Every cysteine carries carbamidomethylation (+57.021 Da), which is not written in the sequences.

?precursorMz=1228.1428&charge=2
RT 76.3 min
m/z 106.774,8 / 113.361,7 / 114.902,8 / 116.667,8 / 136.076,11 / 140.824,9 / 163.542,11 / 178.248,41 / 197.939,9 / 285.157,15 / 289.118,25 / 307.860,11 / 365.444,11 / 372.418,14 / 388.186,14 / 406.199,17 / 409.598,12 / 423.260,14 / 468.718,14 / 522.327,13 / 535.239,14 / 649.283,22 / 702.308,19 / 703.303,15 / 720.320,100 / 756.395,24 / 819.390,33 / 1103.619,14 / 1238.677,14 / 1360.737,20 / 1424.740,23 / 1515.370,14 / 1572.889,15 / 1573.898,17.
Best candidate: (ac)-YTVENAVLVDAAAQVLSM(ox)VYLK
Chance of being right: 40%
Precursor neutral mass: 2454.271 Da
Explained peaks:
m/z 106.774,8 <unknown> / 113.361,7 <unknown> / 114.902,8 <unknown> / 116.667,8 <unknown> / 136.076,11 <imm. Y> / 140.824,9 <unknown> / 163.542,11 <unknown> / 178.248,41 <unknown> / 197.939,9 <unknown> / 285.157,15 <internal NAV> / 289.118,25 <b2-H2O> / 307.860,11 <unknown> / 365.444,11 <unknown> / 372.418,14 <unknown> / 388.186,14 <b3-H2O> / 406.199,17 <b3> / 409.598,12 <unknown> / 423.260,14 <y3> / 468.718,14 <unknown> / 522.327,13 <y4> / 535.239,14 <b4> / 649.283,22 <b5> / 702.308,19 <b6-H2O> / 703.303,15 <unknown> / 720.320,100 <b6> / 756.395,24 <y6> / 819.390,33 <b7> / 1103.619,14 <unknown> / 1238.677,14 <y11> / 1360.737,20 <unknown> / 1424.740,23 <y13> / 1515.370,14 <unknown> / 1572.889,15 <y15-CH4SO> / 1573.898,17 <y15-CH4SO isotope>.

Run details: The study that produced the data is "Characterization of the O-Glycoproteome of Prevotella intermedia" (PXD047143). The sample under study is from Prevotella intermedia ATCC 25611 = DSM 20706. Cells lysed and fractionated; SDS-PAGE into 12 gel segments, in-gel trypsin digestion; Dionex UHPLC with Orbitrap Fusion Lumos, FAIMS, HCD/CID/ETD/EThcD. Recorded for this sample: strain: ATCC 25611. The protease here was trypsin. MS instrument: Orbitrap Fusion Lumos.